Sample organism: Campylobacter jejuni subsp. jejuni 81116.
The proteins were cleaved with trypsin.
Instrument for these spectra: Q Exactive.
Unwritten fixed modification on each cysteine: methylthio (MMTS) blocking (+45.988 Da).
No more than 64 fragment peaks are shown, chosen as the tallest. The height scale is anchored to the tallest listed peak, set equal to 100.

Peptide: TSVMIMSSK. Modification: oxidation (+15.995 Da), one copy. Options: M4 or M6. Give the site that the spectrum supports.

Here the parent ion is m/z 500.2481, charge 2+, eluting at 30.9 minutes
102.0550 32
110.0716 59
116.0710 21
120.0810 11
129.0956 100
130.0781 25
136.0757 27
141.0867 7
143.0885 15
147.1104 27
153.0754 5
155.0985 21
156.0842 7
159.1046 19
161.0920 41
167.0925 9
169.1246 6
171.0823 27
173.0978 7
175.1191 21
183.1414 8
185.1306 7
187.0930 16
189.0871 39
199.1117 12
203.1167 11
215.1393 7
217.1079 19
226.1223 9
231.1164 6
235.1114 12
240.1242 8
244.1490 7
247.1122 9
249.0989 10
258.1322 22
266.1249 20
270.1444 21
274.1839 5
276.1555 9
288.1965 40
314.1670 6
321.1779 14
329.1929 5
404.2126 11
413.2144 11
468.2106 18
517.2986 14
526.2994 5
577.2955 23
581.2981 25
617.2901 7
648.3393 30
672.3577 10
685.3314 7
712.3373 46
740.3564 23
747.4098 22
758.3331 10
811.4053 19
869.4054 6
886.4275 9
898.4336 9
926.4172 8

The ions y4 at 468.2106 and y5 at 581.2981 fit M6 and not M4. The modification is assigned to M6: TSVMIM(ox)SSK.

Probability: 90%
Peak identities:
- y1, 147.1104
- a2, 161.0920
- b2, 189.0871
- b3-H2O, 270.1444
- y3, 321.1779
- y4-CH4SO, 404.2126
- y4, 468.2106
- y5-CH4SO, 517.2986
- y5, 581.2981
- y6-CH4SO, 648.3393
- y6, 712.3373
- y7-CH4SO, 747.4098
- y7, 811.4053
- y8, 898.4336